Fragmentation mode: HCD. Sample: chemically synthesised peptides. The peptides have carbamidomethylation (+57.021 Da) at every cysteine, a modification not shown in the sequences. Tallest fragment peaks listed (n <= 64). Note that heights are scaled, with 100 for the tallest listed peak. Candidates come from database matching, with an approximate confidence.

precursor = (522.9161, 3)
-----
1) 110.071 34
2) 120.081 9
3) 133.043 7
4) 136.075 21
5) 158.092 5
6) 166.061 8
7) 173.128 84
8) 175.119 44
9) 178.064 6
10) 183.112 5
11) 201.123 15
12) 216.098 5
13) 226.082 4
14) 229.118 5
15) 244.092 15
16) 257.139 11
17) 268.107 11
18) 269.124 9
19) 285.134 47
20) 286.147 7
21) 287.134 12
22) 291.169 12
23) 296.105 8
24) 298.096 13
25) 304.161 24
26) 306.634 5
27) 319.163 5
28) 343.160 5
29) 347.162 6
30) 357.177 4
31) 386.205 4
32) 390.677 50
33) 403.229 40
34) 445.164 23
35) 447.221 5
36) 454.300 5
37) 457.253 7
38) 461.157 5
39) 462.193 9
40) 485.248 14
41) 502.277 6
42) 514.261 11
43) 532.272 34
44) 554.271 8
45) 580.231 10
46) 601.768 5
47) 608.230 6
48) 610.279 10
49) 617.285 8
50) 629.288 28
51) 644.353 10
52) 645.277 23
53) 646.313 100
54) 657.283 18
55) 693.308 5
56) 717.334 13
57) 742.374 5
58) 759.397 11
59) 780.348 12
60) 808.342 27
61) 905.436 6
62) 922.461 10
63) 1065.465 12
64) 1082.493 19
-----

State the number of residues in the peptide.
12 residues.

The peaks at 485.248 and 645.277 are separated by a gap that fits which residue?
That is a gap of 160.029, so it matches cysteine (C) with carbamidomethylation (residue mass 160.031).

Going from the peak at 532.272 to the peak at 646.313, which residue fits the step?
The step is 114.041; asparagine (N) has residue mass 114.043 and matches it.

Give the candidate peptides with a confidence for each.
{"SLFHCYINEVER": "99%"}

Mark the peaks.
110.071 → imm H
120.081 → imm F
133.043 → imm C(cam)
136.075 → imm Y
158.092 → y(1)-NH3
173.128 → a(2)
175.119 → y(1)
183.112 → b(2)-H2O
201.123 → b(2)
216.098 → internal NE-CO
226.082 → internal NE-H2O
229.118 → internal EV
244.092 → internal NE
257.139 → internal FH-CO
285.134 → internal FH
286.147 → y(2)-H2O
287.134 → y(2)-NH3
298.096 → internal HC
304.161 → y(2)
343.160 → internal NEV
357.177 → internal INE
386.205 → y(3)-NH3
403.229 → y(3)
445.164 → internal FHC
457.253 → a(4)
461.157 → internal HCY
485.248 → b(4)
514.261 → y(4)-H2O
532.272 → y(4)
601.768 → y(9)-NH3++
608.230 → internal FHCY
610.279 → y(9)++
617.285 → a(5)
629.288 → y(5)-NH3
645.277 → b(5)
646.313 → y(5)
742.374 → y(6)-NH3
759.397 → y(6)
780.348 → a(6)
808.342 → b(6)
905.436 → y(7)-NH3
922.461 → y(7)
1065.465 → y(8)-NH3
1082.493 → y(8)